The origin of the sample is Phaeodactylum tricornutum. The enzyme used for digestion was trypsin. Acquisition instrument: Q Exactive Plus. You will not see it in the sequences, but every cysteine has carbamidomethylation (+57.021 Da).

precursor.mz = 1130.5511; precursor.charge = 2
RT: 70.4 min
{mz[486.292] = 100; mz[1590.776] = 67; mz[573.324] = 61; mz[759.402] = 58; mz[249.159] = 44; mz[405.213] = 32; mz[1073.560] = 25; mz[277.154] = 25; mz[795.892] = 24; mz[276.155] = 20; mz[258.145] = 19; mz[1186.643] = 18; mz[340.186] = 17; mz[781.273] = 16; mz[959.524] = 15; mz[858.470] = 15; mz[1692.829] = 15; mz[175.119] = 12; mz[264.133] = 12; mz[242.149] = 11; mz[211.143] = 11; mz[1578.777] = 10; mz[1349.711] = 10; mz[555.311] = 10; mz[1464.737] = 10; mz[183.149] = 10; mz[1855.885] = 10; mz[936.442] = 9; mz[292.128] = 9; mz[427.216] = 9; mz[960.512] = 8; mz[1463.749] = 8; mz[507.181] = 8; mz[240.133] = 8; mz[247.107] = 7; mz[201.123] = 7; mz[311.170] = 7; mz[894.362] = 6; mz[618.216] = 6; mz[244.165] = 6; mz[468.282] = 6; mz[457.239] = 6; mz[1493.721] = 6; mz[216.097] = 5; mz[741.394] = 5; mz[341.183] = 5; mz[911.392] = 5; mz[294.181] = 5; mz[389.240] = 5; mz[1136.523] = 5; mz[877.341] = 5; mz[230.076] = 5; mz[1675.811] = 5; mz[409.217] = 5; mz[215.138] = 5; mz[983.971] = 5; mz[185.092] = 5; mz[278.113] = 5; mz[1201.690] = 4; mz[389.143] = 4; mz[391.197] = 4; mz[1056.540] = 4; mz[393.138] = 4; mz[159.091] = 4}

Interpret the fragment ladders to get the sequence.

With m/z 1130.5511 and charge 2+, the precursor has a neutral mass of 2259.088 Da.

y series, read from the C-terminus, beginning at water plus a proton (19.018):
y2 276.155: +257.137 = possibly E + K, or R + T
y3 389.240: +113.085 = L/I
y4 486.292: +97.052 = P
y5 573.324: +87.032 = S
y6 759.402: +186.078 = W
y7 858.470: +99.068 = V
y8 959.524: +101.054 = T
y9 1073.560: +114.036 = N
y10 1186.643: +113.083 = L/I
y11 1349.711: +163.068 = Y
y12 1463.749: +114.038 = N
y13 1578.777: +115.028 = D
y14 1692.829: +114.052 = N
y15 1855.885: +163.056 = Y
Gap from the last y ion to MH+: 404.21 = a stretch of undetermined residues

We read the b series from the N-terminus, starting from a proton (1.007):
b2 277.154: +276.147 = possibly L/I + Y
b3 405.213: +128.059 = Q
b(n) 911.392: +506.179 = a stretch of undetermined residues

Together the steps give <gap 276.147>QYNDNYLNTVWSPL<gap 257.137>, with each open stretch written as its mass. Mass does not tell L from I, so L stands for either.

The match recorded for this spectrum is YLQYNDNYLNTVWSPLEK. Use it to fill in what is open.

276.147 = YL (calculated 276.147)
257.137 = EK (calculated 257.138)
Its calculated mass is 2259.085 Da, and the precursor gives 2259.088.

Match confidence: 0.99
Peak identities: 486.292 y4 | 573.324 y5 | 759.402 y6 | 249.159 a2 | 405.213 b3 | 1073.560 y9 | 277.154 b2 | 276.155 y2 | 258.145 y2-H2O | 1186.643 y10 | 340.186 internal PLE | 959.524 y8 | 858.470 y7 | 1692.829 y14 | 264.133 internal QY-CO | 242.149 internal LQ | 211.143 internal PL | 1578.777 y13 | 1349.711 y11 | 555.311 y5-H2O | 183.149 internal PL-CO | 1855.885 y15 | 292.128 internal QY | 427.216 internal SPLE | 1463.749 y12 | 507.181 internal YNDN | 201.123 internal TV | 894.362 b7-NH3 | 468.282 y4-H2O | 216.097 internal NT | 741.394 y6-H2O | 911.392 b7 | 389.240 y3 | 230.076 internal ND | 983.971 y16-NH3^2+ | 185.092 internal SP | 278.113 internal YN | 391.197 internal NYL | 1056.540 y9-NH3 | 393.138 internal YND | 159.091 imm W